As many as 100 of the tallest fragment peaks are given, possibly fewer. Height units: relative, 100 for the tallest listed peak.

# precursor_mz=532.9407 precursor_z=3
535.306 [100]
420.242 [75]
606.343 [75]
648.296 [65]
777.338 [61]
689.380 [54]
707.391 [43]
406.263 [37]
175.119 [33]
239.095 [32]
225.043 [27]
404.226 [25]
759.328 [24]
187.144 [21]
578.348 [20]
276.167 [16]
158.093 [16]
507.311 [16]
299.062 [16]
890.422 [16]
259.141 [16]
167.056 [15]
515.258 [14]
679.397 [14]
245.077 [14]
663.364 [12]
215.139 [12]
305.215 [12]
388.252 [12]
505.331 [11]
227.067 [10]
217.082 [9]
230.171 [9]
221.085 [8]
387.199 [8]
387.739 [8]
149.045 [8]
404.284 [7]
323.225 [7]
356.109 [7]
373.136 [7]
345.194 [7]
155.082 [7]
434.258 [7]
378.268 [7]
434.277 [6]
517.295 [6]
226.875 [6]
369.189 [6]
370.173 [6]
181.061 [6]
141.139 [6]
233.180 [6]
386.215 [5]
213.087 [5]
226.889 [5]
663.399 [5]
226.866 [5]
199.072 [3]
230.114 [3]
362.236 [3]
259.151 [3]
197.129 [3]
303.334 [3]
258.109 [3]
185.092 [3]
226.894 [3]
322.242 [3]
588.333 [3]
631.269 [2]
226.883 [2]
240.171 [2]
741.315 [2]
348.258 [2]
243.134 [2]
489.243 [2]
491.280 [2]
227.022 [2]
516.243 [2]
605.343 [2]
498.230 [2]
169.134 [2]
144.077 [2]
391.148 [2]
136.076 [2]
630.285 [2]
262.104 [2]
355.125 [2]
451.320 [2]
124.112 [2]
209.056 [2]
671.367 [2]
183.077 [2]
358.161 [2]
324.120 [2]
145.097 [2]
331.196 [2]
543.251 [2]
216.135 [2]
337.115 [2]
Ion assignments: 175.119: y1+ +R, 276.167: y2+ +T, 404.226: y3+ +Q, 648.296: y5+ +DE, 777.338: y6+ +E, 890.422: y7+ +L, 406.263: b1+ +[+304.2071]-T, 535.306: b2+ +E, 606.343: b3+ +A, 707.391: b4+ +T, 158.093: y1-NH3+, 259.141: y2-NH3+, 386.215: y3-H2O+, 387.199: y3-NH3+, 515.258: y4-H2O+, 516.243: y4-NH3+, 630.285: y5-H2O+, 631.269: y5-NH3+, 759.328: y6-H2O+, 517.295: b2-H2O+, 588.333: b3-H2O+, 689.380: b4-H2O+, 378.268: a1+, 507.311: a2+, 578.348: a3+, 679.397: a4+, 187.144: internal TL-CO, 197.129: internal TL-H2O, 215.139: internal TL, 217.082: internal ED-CO, 227.067: internal ED-H2O, 230.114: internal QT, 243.134: internal LE, 245.077: internal ED, 258.109: internal EQ, 355.125: internal DEQ-H2O, 358.161: internal LED, 373.136: internal DEQ, 305.215: cleaved tag
Sequence: [+304.2071]-TEATLEDEQTR
Match probability: 99%
Mods: a TMTpro tag on the N-terminus | Theoretical neutral mass: 1595.7963 Da | Precursor error: +2.5 ppm | Backbone bonds with an ion: 9 of 10 | From protein: Ribosome-binding protein 1 (Rrbp1, F1M853) | Position in protein: 1340-1350 | Order not shown by the fragments: D7-E8

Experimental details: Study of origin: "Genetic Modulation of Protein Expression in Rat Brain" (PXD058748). The material is from Rattus norvegicus. Conditions of this sample: material: whole brain. The digest was prepared with trypsin. Fragmentation: HCD; instrument: Orbitrap Fusion.